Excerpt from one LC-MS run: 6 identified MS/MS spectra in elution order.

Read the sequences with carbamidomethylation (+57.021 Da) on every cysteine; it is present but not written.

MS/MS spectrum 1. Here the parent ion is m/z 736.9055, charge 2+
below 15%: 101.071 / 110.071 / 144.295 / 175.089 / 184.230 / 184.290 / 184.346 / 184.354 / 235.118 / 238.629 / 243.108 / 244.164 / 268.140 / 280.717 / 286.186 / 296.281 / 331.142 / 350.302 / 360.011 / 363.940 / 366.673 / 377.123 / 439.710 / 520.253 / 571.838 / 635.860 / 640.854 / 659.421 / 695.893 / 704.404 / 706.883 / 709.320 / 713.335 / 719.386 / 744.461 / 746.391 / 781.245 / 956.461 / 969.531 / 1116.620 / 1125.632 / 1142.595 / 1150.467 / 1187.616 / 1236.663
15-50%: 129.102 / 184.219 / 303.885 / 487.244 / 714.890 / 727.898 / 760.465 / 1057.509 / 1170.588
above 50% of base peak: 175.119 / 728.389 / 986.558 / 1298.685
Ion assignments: y1 +R = 175.12, y6 = 659.42, y7 +T = 760.47, y9 +PE = 986.56, y10++ +R = 571.84, y11++ +Q = 635.86, b3 +AMQ = 331.14, b4 +R = 487.24, b6 +PE = 713.34, b9 +TAA = 956.46, b10 +T = 1057.51, b11 +L = 1170.59, b12 +K = 1298.69, y2-NH3 = 286.19, y9-NH3 = 969.53, y10-NH3 = 1125.63, b10-H2O++ = 520.25, a2 = 175.09, a11 = 1142.60, precursor-H2O++ = 727.90, precursor-NH3++ = 728.39, immonium Q = 101.07
Shortlist: {"AMQRPETAATLKR": "near certain"}
Mods: none
Elemental formula: C61H109N21O19S
Calculated monoisotopic mass: 1471.7929 Da
Protein's organism: Homo sapiens

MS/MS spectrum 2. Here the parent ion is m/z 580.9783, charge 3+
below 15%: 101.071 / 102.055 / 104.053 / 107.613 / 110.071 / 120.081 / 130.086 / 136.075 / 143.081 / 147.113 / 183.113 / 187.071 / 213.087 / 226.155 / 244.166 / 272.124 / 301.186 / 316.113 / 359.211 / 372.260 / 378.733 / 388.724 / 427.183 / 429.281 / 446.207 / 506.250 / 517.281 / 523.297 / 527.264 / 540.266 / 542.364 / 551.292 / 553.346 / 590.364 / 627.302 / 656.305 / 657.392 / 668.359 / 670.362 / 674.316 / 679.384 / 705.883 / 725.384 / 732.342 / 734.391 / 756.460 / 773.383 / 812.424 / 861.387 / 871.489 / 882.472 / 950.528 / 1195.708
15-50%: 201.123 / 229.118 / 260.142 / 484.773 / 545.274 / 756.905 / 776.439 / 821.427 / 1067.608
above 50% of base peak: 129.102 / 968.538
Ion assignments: y1 +K = 147.11, y2 +P = 244.17, y3 +G = 301.19, y4 +K = 429.28, y5 +I = 542.36, y6 +D = 657.39, y7 +V = 756.46, y7++ = 378.73, y8 +D = 871.49, y9 +P = 968.54, y9++ = 484.77, y10 +V = 1067.61, y11 +K = 1195.71, y14++ +GEM = 756.91, y15++ +E = 821.43, b2 +VE = 229.12, b6 = 674.32, b7 +V = 773.38, y1-H2O = 129.10, y1-NH3 = 130.09, y2-H2O = 226.16, y9-H2O = 950.53, y15-H2O++ = 812.42, b6-H2O = 656.31, a2 = 201.12, int EG = 187.07, int PD = 213.09, int MK = 260.14, int EGE = 316.11, int MKV = 359.21, int PDVD = 427.18, int GEMK = 446.21, int PDVDI = 540.27, int PDVDIK = 668.36, immonium E = 102.06, immonium M = 104.05
Shortlist: {"VEGEMKVPDVDIKGPK": "near certain"}
Mods: none
Elemental formula: C76H129N19O25S
Calculated monoisotopic mass: 1739.9128 Da
Protein's organism: Homo sapiens
Looks chimeric with: RWYPEEYEFAPKK [z=3] - y3 = 372.26, b3 = 506.25, y5 = 590.36, b5 = 732.34, b6 = 861.39, y7 = 882.47

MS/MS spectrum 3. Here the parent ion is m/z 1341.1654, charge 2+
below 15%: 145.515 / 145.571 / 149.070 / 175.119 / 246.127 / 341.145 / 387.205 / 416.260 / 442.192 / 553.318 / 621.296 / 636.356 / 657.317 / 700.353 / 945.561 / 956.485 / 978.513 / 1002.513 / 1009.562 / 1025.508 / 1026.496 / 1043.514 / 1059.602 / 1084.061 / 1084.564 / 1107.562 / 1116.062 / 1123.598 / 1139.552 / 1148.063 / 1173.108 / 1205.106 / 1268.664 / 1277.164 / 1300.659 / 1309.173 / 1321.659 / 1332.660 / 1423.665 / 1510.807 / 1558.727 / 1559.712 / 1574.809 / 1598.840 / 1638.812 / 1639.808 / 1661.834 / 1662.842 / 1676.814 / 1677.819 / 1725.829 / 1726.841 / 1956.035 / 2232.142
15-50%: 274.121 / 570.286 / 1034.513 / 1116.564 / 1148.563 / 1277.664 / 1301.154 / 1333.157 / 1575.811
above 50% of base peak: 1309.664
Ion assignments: y1 +R = 175.12, y3 +QL = 416.26, y4 +H = 553.32, y5 +M(ox) = 700.35, y8 +PLV = 1009.56, y9 +N = 1123.60, y14 = 1638.81, y15 +S = 1725.83, y20++ = 1148.06, b2 +CI = 274.12, b3 +I = 387.21, b8 = 956.49, b9 +S = 1043.51, b14 = 1558.73, y5-CH4SO = 636.36, y8-CH4SO = 945.56, y9-CH4SO = 1059.60, y11-CH4SO = 1321.66, y14-CH4SO = 1574.81, y15-CH4SO = 1661.83, y20-CH4SO++ = 1116.06, y20-NH3++ = 1139.55, b9-H2O = 1025.51, b9-NH3 = 1026.50, a2 = 246.13, precursor-NH3++ = 1332.66, int PNE = 341.15, int PNET = 442.19, int PNETK = 570.29, int PNETKS = 657.32, precursor-NH3++ M+1 = 1333.16, y14-CH4SO M+1 = 1575.81, y14 M+1 = 1639.81, y15-CH4SO M+1 = 1662.84, y15 M+1 = 1726.84
Shortlist: {"CIIPNETKSPGVM(ox)DNPLVM(ox)HQLR": "very likely"}
Mods: oxidation on M13 and oxidation on M19
Elemental formula: C113H189N33O36S3
Calculated monoisotopic mass: 2680.3135 Da
Protein's organism: Homo sapiens

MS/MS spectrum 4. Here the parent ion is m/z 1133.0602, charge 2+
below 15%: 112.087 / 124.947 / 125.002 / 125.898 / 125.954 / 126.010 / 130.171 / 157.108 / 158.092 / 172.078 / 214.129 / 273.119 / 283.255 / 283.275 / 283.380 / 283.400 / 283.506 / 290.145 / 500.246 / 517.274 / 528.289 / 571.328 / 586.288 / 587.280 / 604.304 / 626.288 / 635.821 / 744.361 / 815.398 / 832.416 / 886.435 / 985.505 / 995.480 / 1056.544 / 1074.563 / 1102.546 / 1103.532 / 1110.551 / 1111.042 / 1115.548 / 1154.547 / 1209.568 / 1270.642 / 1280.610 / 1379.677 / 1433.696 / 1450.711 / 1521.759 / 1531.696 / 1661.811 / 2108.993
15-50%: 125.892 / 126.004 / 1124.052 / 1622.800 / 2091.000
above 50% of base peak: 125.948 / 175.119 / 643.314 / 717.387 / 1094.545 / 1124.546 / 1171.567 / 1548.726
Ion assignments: y1 +R = 175.12, y2 +D = 290.15, y4 +NI = 517.27, y5 +S = 604.30, y6 +I = 717.39, y7 +D = 832.42, y8 +Y = 995.48, y9 +V = 1094.55, y10 +D = 1209.57, y11 +A = 1280.61, y12 +V = 1379.68, y13 +A = 1450.71, y14 +A = 1521.76, y15 +T = 1622.80, y21 = 2108.99, b2 +RG = 214.13, b6 = 528.29, b7 +D = 643.31, b8 +T = 744.36, b9 +A = 815.40, b10 +A = 886.44, b11 +V = 985.51, b12 +A = 1056.54, b13 +D = 1171.57, b13++ = 586.29, b14 +V = 1270.64, b14++ = 635.82, b15 +Y = 1433.70, b16 +D = 1548.73, b17 +I = 1661.81, b21 = 2091.00, y1-H2O = 157.11, y1-NH3 = 158.09, y2-NH3 = 273.12, y4-NH3 = 500.25, y5-NH3 = 587.28, b7-NH3 = 626.29, b13-NH3 = 1154.55, b16-NH3 = 1531.70, precursor-H2O++ = 1124.05, precursor-NH3++ = 1124.55, immonium R-NH3 = 112.09
Shortlist: {"RGTGGVDTAAVADVYDISNIDR": "near certain"}
Mods: none
Elemental formula: C94H153N29O36
Calculated monoisotopic mass: 2264.1033 Da
Protein's organism: Homo sapiens

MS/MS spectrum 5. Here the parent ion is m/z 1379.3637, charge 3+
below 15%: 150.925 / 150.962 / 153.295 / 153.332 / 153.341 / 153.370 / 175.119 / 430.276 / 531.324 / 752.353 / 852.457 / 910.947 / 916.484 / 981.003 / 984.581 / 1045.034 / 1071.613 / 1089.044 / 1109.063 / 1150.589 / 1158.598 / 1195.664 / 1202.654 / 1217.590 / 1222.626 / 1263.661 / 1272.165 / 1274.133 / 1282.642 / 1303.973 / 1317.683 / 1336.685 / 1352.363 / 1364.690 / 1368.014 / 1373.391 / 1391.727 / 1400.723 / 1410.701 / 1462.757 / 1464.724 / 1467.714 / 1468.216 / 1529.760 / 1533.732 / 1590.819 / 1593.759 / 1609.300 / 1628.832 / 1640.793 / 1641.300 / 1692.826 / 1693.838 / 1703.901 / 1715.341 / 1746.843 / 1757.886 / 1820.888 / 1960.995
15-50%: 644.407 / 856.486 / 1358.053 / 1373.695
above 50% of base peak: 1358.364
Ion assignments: y1 +R = 175.12, y4 +AAL = 430.28, y5 +T = 531.32, y6 +L = 644.41, y8 +PD = 856.49, y9 +K = 984.58, y10 +S = 1071.61, y11 +M = 1202.65, y12 +D = 1317.68, y13 +M(ox) = 1464.72, y14 +E = 1593.76, y15 +V = 1692.83, y16 +Q = 1820.89, y16++ = 910.95, b6 = 752.35, b9 +IRE = 1150.59, b10 +L = 1263.66, b11 +Q = 1391.73, b12 +A = 1462.76, b13 +Q = 1590.82, b14 +L = 1703.90, b14++ = 852.46, b15++ +Q = 916.48, b16 +E = 1961.00, b16++ = 981.00, b17++ +Q = 1045.03, b18++ +Q = 1109.06, b19++ +V = 1158.60, b20++ +Q = 1222.63, b21++ +V = 1272.17, b22++ +E = 1336.69, b24++ +M(ox)D = 1467.71, b27++ +MSK = 1640.79, b29++ +PD = 1746.84, y13-CH4SO = 1400.72, y14-CH4SO = 1529.76, y15-CH4SO = 1628.83, precursor-NH3+++ = 1373.70, b24++ M+1 = 1468.22, b27++ M+1 = 1641.30, y15 M+1 = 1693.84
Shortlist: {"KVHEEEIRELQAQLQEQQVQVEM(ox)DMSKPDLTAALR": "near certain"}
Mods: oxidation on M23
Elemental formula: C174H291N51O61S2
Calculated monoisotopic mass: 4135.0678 Da
Protein's organism: Homo sapiens

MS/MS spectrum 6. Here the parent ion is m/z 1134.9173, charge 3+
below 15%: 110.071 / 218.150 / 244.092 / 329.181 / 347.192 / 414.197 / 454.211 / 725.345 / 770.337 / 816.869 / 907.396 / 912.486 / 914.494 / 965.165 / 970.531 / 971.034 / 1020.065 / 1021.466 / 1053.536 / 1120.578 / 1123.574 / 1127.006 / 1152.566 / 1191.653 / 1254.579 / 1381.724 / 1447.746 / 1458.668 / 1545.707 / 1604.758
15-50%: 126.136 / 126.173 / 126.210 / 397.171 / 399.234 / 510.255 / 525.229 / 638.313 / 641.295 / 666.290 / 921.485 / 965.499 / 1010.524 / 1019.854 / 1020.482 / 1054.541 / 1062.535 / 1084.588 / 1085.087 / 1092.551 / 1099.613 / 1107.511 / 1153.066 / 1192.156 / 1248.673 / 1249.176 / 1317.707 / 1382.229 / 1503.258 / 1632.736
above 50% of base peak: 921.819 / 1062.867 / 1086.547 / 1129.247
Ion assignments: y2 +AK = 218.15, y3 +E = 347.19, y4 +Y = 510.26, y5 +M = 641.30, y6 +E = 770.34, y7 +H = 907.40, y19++ = 1152.57, b3 +LER = 399.23, b9 = 1099.61, b16++ = 970.53, b17++ +V = 1020.07, b18++ +E = 1084.59, b20++ +TL = 1191.65, b21++ +N = 1248.67, b23++ +HE = 1381.72, y3-H2O = 329.18, precursor-NH3+++ = 1129.25, immonium H = 110.07, b16++ M+1 = 971.03, b18++ M+1 = 1085.09, y19++ M+1 = 1153.07, b20++ M+1 = 1192.16, b21++ M+1 = 1249.18, b23++ M+1 = 1382.23
Shortlist: {"LERPVIYIDQTRENVLVETLNHEMYEAK": "very likely"}
Mods: none
Elemental formula: C150H240N40O48S
Calculated monoisotopic mass: 3401.7289 Da
Protein's organism: Homo sapiens

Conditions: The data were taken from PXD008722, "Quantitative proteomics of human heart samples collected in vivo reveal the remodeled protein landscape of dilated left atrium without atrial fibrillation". Sampled organism(s): Homo sapiens. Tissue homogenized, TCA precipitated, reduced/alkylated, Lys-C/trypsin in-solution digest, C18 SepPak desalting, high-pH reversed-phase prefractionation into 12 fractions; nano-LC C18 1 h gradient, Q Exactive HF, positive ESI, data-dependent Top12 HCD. Sample details: material: right atrium biopsy; clinical group: mitral valve regurgitation; fraction: 8. The sample was digested using trypsin. Peptide fragmentation: HCD.